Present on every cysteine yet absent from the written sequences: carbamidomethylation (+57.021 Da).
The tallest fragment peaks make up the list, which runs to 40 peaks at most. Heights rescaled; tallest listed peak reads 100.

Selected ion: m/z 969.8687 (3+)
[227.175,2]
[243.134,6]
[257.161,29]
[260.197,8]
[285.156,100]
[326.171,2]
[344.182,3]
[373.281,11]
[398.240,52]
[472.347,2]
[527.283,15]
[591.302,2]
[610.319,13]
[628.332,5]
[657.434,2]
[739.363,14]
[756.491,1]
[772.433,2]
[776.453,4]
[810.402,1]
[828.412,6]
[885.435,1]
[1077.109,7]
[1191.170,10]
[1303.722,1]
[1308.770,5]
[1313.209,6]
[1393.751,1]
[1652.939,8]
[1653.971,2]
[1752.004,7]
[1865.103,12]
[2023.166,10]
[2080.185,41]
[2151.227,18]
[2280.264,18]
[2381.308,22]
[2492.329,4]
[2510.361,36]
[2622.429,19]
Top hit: [Carbamyl]-GAIIETEAGSALVTSRPGQNGVVNAVLIK
Posterior probability: 90%
Modified residues: carbamylation on the N-terminus; Elemental formula: C125H215N37O42; Calculated mass: 2906.5825 Da; Precursor error: +0.6 ppm; Backbone bonds with an ion: 17 of 28; Order not shown by the fragments: G1-I3, S10-A11, S15-R16, P17-V22, N24-A25, I28-K29
Fragment matches:
- 285.156: b3
- 398.240: b4
- 2080.185: y21
- 2510.361: y25
- 257.161: a3
- 2381.308: y24
- 2151.227: y22
- 2280.264: y23
- 527.283: b5
- 739.363: b7-H2O
- 610.319: b6-H2O
- 1865.103: y18
- 373.281: y3
- 1191.170: y24++
- 2023.166: y20
- 1652.939: y16
- 260.197: y2
- 1752.004: y17
- 243.134: int. IE
- 828.412: b8
- 628.332: b6
- 1308.770: y13
- 776.453: y15++
- 2492.329: y25-H2O
- 344.182: int. IET
- 657.434: y6
- 472.347: y4
- 227.175: int. II
- 326.171: int. IET-H2O
- 756.491: y7
- 810.402: b8-H2O
- 885.435: b9
- 1303.722: y26-NH3++

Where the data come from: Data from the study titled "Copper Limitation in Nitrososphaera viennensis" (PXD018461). The material is from Nitrososphaera viennensis EN76. Experimental condition: strain: EN76; material: cells; treatment: copper limitation (TETA chelator); time: 13 days; extract: TRIzol protein extract. Enzyme: trypsin. Analysis was carried out on Q Exactive Plus. The peak lists were processed by MaxQuant, which moves fragments of known charge to their 1+ m/z.